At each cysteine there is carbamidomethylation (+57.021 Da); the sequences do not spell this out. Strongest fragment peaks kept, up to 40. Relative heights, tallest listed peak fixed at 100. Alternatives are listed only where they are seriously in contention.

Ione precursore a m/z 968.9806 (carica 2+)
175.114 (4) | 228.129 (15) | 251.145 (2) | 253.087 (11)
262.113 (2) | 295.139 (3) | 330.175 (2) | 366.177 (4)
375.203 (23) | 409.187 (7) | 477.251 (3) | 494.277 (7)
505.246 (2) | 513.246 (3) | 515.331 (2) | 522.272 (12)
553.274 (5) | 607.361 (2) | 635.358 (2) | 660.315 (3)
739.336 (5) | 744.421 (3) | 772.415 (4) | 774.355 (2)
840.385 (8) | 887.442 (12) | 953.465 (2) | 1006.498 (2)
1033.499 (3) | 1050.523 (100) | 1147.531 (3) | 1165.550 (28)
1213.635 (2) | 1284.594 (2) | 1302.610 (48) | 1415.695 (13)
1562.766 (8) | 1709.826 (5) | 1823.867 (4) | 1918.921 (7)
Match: INFFIHDPITGEQYSR
Confidence: near certain
Runners-up: none in contention
Chemical formula: C89H129N23O26
Precursor error: -0.7 ppm
Share of listed intensity explained: 84%
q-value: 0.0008
Protein: Glutamine synthetase (glnA3, A0ABY3Z7X3)
Neutral mass: 1935.947 Da
Termini: one end was not made by the enzyme
Annotated peaks:
y4	553.274
y6	739.336
y7	840.385
y8	953.465
y9	1050.523
y10	1165.550
y11	1302.610
y12	1415.695
y13	1562.766
y14	1709.826
y15	1823.867
b3	375.203
b4	522.272
b5	635.358
b6	772.415
b7	887.442
y9-NH3	1033.499
y10-H2O	1147.531
y11-H2O	1284.594
b4-NH3	505.246
a4	494.277
a5	607.361
a6	744.421
int(IHD)	366.177
int(NFF)	409.187
int(FIHD)	513.246

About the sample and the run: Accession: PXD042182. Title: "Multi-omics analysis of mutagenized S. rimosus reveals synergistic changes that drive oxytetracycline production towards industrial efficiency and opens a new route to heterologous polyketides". Material from Streptomyces rimosus subsp. rimosus was analysed. The peptides result from digestion with trypsin. Acquired on Q Exactive HF. Fragments with a clear isotope pattern were recalculated as singly charged ions.